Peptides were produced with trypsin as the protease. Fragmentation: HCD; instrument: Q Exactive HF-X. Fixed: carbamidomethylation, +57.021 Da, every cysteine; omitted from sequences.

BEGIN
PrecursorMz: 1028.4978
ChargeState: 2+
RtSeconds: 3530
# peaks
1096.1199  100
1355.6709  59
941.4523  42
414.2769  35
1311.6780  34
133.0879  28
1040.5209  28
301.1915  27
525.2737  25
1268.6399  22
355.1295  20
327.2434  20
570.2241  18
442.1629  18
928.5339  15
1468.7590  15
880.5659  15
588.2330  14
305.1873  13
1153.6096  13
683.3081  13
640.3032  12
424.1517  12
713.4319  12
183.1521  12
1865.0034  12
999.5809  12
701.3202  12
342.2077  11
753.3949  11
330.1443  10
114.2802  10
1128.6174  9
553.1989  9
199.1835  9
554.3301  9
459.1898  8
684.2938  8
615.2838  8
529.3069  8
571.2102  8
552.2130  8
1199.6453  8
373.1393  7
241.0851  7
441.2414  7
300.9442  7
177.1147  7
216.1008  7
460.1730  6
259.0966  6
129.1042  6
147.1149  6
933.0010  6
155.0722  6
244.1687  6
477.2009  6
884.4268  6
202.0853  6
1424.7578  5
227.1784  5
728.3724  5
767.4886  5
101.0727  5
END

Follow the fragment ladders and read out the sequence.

Given a precursor m/z of 1028.4978 and a charge of 2+, the neutral mass equals 2054.981 Da.

Starting from water plus a proton (19.018), the y series reads from the C-terminus:
y1 147.1149: +128.0971 = K
y3 305.1873: +158.0724 = a gap, perhaps A + S, or G + T
y5 525.2737: +220.0864 = a gap, perhaps G + Y
y6 640.3032: +115.0295 = D
y7 753.3949: +113.0917 = L/I
y8 884.4268: +131.0319 = M
y9 941.4523: +57.0255 = G
y10 1040.5209: +99.0686 = V
y11 1153.6096: +113.0887 = L/I
y12 1268.6399: +115.0303 = perhaps D
y13 1355.6709: +87.0310 = S
y14 1468.7590: +113.0881 = L/I
Delta (MH+ - last y): 587.23 = an unassigned stretch

b fragments, read from the N-terminus, starting with one proton (1.007):
b2 259.0966: +258.0893 = perhaps E + E
b3 373.1393: +114.0427 = N
b4 460.1730: +87.0337 = S
b5 588.2330: +128.0600 = Q
b6 701.3202: +113.0872 = L/I

These singly charged ions give only part of the sequence: [258.0893 Da]NSQLS[115.0303 Da]LVGMLD[220.0864 Da][158.0724 Da]K. Mass does not tell L from I, so L stands for either.

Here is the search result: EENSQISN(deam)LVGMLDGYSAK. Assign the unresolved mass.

The gap of 258.0893 is EE, calculated 258.085.
The gap of 115.0303 is N(deam), calculated 115.027.
The gap of 220.0864 is GY, calculated 220.085.
The gap of 158.0724 is SA, calculated 158.069.
Total: 2054.947 Da calculated, 2054.981 Da from the precursor.

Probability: 0.99
Peak identities:
101.0727,imm(Q)
129.1042,y1-H2O+
147.1149,y1+
202.0853,internal-NS
216.1008,internal-SQ
241.0851,b2-H2O+
259.0966,b2+
305.1873,y3+
330.1443,internal-NSQ
355.1295,b3-H2O+
373.1393,b3+
442.1629,b4-H2O+
459.1898,internal-ENSQ
460.1730,b4+
525.2737,y5+
570.2241,b5-H2O+
571.2102,b5-NH3+
588.2330,b5+
640.3032,y6+
683.3081,b6-H2O+
684.2938,b6-NH3+
701.3202,b6+
753.3949,y7+
884.4268,y8+
941.4523,y9+
1040.5209,y10+
1153.6096,y11+
1268.6399,y12+
1355.6709,y13+
1468.7590,y14+